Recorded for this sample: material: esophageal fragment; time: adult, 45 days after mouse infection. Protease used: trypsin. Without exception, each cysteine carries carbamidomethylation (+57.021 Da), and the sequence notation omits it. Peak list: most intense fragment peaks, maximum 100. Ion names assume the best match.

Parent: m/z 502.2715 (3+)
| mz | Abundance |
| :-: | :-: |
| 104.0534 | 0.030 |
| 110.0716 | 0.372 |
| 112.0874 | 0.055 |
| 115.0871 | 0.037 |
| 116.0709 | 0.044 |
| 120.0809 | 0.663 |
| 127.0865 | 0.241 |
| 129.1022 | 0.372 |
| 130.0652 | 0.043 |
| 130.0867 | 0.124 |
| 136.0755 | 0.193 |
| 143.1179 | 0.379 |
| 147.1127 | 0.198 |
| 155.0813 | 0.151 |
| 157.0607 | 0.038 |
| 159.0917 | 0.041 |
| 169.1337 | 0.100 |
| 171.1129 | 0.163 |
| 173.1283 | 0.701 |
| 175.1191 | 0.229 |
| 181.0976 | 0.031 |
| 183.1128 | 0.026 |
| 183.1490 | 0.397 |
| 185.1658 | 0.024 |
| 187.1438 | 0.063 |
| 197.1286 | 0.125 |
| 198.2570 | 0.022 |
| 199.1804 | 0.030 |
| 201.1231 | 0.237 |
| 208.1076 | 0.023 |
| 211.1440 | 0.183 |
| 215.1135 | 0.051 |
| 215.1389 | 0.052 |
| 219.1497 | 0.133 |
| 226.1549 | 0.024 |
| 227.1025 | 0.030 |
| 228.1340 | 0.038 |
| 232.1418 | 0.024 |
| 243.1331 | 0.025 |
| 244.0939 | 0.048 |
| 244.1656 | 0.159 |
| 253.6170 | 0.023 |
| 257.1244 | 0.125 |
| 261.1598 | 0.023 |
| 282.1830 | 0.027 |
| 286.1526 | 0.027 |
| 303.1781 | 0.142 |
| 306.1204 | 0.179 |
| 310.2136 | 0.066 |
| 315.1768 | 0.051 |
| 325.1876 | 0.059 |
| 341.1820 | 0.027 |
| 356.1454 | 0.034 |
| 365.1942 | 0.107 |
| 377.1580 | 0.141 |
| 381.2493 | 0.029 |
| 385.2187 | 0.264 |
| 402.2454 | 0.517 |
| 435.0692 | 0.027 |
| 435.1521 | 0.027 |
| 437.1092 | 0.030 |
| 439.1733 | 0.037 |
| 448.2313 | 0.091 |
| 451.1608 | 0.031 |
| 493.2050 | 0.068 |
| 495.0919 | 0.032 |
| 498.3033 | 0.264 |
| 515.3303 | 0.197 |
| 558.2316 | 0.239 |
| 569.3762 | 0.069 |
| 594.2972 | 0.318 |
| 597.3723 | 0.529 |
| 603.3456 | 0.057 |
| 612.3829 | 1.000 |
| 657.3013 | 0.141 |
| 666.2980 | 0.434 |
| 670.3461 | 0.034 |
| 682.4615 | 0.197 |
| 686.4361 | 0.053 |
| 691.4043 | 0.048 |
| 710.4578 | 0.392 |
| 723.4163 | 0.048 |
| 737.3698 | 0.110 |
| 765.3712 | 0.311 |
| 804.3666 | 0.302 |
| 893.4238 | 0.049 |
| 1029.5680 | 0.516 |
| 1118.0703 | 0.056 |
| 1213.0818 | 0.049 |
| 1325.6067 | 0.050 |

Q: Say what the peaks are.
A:
- 175.12: y1+ +R
- 232.14: y2+ +G
- 303.18: y3+ +A
- 402.25: y4+ +V
- 515.33: y5+ +I
- 612.38: y6+ +P
- 228.13: b3+ +AGV
- 365.19: b4+ +H
- 666.30: b6+ +WD
- 765.37: b7+ +V
- 893.42: b8+ +Q
- 215.11: y2-NH3+
- 286.15: y3-NH3+
- 385.22: y4-NH3+
- 498.30: y5-NH3+
- 723.42: y7-NH3+
- 737.37: a7+
- 310.21: int PIV
- 325.19: int VQP
- 381.25: int PIVA
- 439.17: int HWD
- 110.07: imm H
- 112.09: imm R-NH3
- 159.09: imm W

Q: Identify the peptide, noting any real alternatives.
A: AGVHWDVQPIVAGR - firm, 99%

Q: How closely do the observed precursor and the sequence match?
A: Referenced to the computed m/z of 502.2722, the error is -1.3 ppm.